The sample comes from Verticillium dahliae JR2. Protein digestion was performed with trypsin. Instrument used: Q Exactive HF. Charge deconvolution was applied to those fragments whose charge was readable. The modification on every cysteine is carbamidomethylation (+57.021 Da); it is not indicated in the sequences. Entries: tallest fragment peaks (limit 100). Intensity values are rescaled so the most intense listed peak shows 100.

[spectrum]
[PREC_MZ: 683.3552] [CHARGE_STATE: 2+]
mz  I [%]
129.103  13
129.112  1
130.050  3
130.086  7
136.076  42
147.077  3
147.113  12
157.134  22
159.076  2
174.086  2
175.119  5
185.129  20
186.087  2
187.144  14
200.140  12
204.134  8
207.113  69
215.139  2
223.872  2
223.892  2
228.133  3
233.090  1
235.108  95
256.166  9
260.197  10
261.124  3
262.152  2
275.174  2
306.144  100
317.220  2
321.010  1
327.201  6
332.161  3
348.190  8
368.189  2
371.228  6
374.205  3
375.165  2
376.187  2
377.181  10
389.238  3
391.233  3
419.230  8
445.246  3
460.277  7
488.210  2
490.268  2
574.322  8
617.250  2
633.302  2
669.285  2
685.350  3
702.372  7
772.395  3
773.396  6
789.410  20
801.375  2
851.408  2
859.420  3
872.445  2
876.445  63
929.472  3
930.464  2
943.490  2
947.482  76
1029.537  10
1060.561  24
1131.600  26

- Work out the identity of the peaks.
  y1 (147.113); y2 (260.197); y3 (389.238); y4 (460.277); y5 (574.322); y6 (702.372); y7 (789.410); y8 (876.445); y9 (947.482); y10 (1060.561); y11 (1131.600); b2 (235.108); b3 (306.144); b4 (419.230); b5 (490.268); y1-H2O (129.103); y1-NH3 (130.086); y3-H2O (371.228); y6-NH3 (685.350); y8-NH3 (859.420); y9-H2O (929.472); y9-NH3 (930.464); a2 (207.113); a4 (391.233); internal-AL-CO (157.134); internal-AS (159.076); internal-AL (185.129); internal-NA (186.087); internal-ALA (256.166); internal-YAL (348.190); immonium Y (136.076)

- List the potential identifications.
  AYALASSQNAELK (0.99)

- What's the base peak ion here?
  m/z 306.144: b3, the first 3 residues (AYA), charge 1+.

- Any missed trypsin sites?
  No, none.

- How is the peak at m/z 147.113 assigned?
  That's y1 at m/z 147.113, in other words the last residue (K), charge 1+.